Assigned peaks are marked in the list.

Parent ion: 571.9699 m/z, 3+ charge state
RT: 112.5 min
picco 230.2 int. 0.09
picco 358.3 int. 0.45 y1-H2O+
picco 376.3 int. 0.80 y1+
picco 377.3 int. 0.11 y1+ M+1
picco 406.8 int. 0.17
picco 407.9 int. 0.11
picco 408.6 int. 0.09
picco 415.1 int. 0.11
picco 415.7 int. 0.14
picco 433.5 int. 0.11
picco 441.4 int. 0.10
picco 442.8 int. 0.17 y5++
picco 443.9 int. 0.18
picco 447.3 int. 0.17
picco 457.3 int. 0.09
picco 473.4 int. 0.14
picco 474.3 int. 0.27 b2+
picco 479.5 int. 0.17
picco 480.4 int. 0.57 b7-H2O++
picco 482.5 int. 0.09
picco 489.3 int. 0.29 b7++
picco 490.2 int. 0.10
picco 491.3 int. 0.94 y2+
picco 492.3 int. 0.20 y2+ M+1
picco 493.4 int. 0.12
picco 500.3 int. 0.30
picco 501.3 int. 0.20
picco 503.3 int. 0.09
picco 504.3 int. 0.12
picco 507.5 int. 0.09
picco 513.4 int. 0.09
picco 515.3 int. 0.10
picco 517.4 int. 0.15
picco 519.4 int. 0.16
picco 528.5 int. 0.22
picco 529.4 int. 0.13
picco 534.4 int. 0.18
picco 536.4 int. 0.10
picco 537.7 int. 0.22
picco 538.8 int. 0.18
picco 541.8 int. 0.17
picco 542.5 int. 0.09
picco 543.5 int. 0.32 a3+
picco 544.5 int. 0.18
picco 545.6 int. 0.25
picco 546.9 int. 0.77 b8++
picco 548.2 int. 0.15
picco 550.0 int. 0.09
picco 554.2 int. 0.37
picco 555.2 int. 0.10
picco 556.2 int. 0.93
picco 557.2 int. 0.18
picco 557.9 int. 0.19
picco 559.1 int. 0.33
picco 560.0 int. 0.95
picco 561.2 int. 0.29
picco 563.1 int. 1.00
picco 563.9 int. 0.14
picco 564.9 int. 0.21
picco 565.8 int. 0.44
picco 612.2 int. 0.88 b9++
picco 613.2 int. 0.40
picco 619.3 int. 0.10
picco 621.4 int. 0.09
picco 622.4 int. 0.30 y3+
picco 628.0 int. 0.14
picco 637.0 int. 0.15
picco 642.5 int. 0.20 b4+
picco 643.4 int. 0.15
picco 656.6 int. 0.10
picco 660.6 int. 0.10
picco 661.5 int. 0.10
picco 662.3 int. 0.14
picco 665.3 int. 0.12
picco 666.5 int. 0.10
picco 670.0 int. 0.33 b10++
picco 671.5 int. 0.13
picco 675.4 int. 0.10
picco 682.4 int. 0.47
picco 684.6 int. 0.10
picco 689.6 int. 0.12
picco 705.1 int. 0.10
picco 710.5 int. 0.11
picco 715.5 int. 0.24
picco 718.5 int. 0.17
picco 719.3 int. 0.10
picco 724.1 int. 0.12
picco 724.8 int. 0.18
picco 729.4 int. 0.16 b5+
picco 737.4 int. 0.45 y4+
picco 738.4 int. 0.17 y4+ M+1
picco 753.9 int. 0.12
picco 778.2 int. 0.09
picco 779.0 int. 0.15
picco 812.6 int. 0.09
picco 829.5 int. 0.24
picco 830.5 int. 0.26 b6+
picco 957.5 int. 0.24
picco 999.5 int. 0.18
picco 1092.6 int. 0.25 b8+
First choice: [TMT6plex]-IMPASTFDMDK[TMT6plex]
Confidence: secure, 99%
Not ruled out: none
Mods: a TMT 6/10/11-plex tag on the N-terminus and a TMT 6/10/11-plex tag on K11
Formula: C70[13C]8H126N14[15N]2O22S2
Monoisotopic mass: 1712.8883 Da
Precursor mass error: -0.3 ppm
Backbone bonds with an ion: 8 of 10
Protein match: Carnosine N-methyltransferase (CARNMT1, Q8N4J0)
Residues: 147-157
Organism: Homo sapiens
Stretches of unproven order: I1-M2, P3-A4

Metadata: This sample is of Homo sapiens origin. Protease for the digest: trypsin. Peptides were fragmented with CID and the spectra were recorded on Orbitrap Fusion Lumos. Fragment masses are of low resolution, good to about 0.5 m/z.